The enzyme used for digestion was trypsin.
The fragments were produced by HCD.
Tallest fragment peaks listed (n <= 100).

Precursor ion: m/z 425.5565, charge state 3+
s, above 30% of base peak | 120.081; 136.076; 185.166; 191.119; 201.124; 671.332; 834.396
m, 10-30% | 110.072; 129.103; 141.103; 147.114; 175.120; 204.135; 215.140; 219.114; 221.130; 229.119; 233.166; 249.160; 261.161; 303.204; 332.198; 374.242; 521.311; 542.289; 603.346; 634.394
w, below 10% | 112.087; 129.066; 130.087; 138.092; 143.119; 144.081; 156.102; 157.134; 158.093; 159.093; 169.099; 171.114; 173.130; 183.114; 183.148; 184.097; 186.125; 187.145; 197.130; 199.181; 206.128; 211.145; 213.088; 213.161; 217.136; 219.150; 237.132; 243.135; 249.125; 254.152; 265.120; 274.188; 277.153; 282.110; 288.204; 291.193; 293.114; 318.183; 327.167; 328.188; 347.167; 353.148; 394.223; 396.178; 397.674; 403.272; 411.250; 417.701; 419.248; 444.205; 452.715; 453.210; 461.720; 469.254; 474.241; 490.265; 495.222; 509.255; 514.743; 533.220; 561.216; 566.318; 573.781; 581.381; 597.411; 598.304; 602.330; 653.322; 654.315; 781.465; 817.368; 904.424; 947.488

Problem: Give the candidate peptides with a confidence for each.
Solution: DLVIYEMHVR [0.99]

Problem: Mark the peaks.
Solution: 175.120 is y1 | 274.188 is y2 | 411.250 is y3 | 206.128 is y3(2+) | 542.289 is y4 | 671.332 is y5 | 834.396 is y6 | 417.701 is y6(2+) | 947.488 is y7 | 474.241 is y7(2+) | 229.119 is b2 | 328.188 is b3 | 158.093 is y1-NH3 | 394.223 is y3-NH3 | 653.322 is y5-H2O | 327.167 is y5-H2O(2+) | 817.368 is y6-NH3 | 201.124 is a2 | 561.216 is YEMH internal | 110.072 is H immonium | 112.087 is R-NH3 immonium | 136.076 is Y immonium

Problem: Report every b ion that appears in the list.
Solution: b2 and b3.

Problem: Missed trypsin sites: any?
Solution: None.